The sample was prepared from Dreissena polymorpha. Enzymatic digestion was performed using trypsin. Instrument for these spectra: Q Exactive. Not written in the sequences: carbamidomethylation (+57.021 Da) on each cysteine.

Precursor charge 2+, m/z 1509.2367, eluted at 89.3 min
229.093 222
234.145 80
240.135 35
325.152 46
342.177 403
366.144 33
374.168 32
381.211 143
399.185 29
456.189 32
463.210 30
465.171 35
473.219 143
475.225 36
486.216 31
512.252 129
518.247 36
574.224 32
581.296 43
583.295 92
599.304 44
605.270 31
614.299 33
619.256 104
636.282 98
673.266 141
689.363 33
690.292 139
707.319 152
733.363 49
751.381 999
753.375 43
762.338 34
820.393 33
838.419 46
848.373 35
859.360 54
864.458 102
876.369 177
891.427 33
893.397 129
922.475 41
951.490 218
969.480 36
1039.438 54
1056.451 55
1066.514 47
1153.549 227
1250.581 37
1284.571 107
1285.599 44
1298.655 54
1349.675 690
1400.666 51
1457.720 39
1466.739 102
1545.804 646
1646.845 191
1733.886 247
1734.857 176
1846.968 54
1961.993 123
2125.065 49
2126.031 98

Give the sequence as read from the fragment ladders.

The precursor's neutral mass is 3016.459 Da, given m/z 1509.2367 and charge 2+.

y ladder, read from the C-terminal end, beginning with water plus a proton (19.018):
y2 234.145: +215.127 = a gap (could be K + S, in either order)
y3 381.211: +147.066 = F
y4 512.252: +131.041 = M
y5 583.295: +71.043 = A
y7 751.381: +168.086 = a gap (could be A + P, in either order)
y8 864.458: +113.077 = L/I
y9 951.490: +87.032 = S
y10 1066.514: +115.024 = D
y11 1153.549: +87.035 = S
y13 1349.675: +196.126 = a gap (could be P + V, in either order)
y15 1545.804: +196.129 = a gap (could be P + V, in either order)
y16 1646.845: +101.041 = T
y17 1733.886: +87.041 = S
y18 1846.968: +113.082 = L/I
y19 1961.993: +115.025 = D
y20 2125.065: +163.072 = Y
The last y ion falls 892.40 short of MH+, which corresponds to residues left unassigned

With a proton (1.007) as the starting point, the b ladder from the N-terminus reads:
b2 229.093: +228.086 = a gap (could be M + P, or N + N, in either order)
b3 342.177: +113.084 = L/I
b4 473.219: +131.042 = M
b5 636.282: +163.063 = Y
b6 707.319: +71.037 = A
b7 893.397: +186.078 = W
b8 1056.451: +163.054 = Y
b10 1284.571: +228.120 = a gap (could be D + L/I, or E + V, in either order)

Reading, N- to C-terminus: <gap 228.086>LMYAWYDLST<gap 196.129><gap 196.126>SDSL<gap 168.086>AMF<gap 215.127> (unresolved stretches are given as masses). L stands for leucine or isoleucine, which have the same mass.

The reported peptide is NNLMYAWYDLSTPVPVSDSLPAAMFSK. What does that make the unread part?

228.086 Da is NN, whose residues add up to 228.086.
196.129 Da is PV, whose residues add up to 196.121.
196.126 Da is PV, whose residues add up to 196.121.
168.086 Da is PA, whose residues add up to 168.090.
215.127 Da is SK, whose residues add up to 215.127.
Total: 3016.435 Da calculated, 3016.459 Da from the precursor.

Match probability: 0.90
Fragment ions:
mz,ion
234.145,y2
381.211,y3
512.252,y4
583.295,y5
751.381,y7
864.458,y8
951.490,y9
1066.514,y10
1153.549,y11
1349.675,y13
1545.804,y15
1646.845,y16
1733.886,y17
1846.968,y18
1961.993,y19
2125.065,y20
229.093,b2
342.177,b3
473.219,b4
636.282,b5
707.319,b6
893.397,b7
1056.451,b8
1284.571,b10
733.363,y7-H2O
325.152,b3-NH3
456.189,b4-NH3
619.256,b5-NH3
690.292,b6-NH3
876.369,b7-NH3
1039.438,b8-NH3
240.135,internal PAA
399.185,internal PVSD
486.216,internal PVSDS
599.304,internal PVSDSL